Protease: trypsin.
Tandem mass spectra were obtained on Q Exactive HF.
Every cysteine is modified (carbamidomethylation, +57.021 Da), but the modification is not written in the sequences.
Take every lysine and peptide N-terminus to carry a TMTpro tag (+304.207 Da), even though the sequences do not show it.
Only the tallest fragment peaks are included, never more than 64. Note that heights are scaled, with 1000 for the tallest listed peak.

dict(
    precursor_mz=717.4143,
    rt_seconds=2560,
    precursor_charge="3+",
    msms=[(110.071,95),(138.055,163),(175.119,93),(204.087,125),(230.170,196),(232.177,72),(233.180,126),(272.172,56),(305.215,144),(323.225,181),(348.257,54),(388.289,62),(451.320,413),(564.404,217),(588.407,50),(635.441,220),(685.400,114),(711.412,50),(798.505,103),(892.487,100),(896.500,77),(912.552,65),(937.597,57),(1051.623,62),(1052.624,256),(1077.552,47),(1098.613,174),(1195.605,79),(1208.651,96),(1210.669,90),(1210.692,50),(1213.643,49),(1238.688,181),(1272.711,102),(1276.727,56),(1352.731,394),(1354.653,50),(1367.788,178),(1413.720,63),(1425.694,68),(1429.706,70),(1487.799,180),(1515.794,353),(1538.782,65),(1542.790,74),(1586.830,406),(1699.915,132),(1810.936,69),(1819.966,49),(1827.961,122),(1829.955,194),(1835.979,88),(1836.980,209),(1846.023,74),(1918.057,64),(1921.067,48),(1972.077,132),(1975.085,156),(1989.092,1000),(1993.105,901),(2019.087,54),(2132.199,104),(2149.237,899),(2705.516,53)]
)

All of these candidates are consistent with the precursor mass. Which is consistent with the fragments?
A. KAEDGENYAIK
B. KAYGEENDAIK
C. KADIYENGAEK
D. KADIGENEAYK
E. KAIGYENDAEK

A

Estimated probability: 99%
Fragment ions: {"whole tag": 305.215, "y1": 451.320, "y2": 564.404, "y3": 635.441, "precursor-H2O+++": 711.412, "y4": 798.505, "y5": 912.552, "b3": 937.597, "b4": 1052.624, "y7": 1098.613, "a6": 1210.692, "y8": 1213.643, "b6": 1238.688, "b7": 1352.731, "y10": 1413.720, "a8": 1487.799, "b8": 1515.794, "b9": 1586.830, "b10": 1699.915}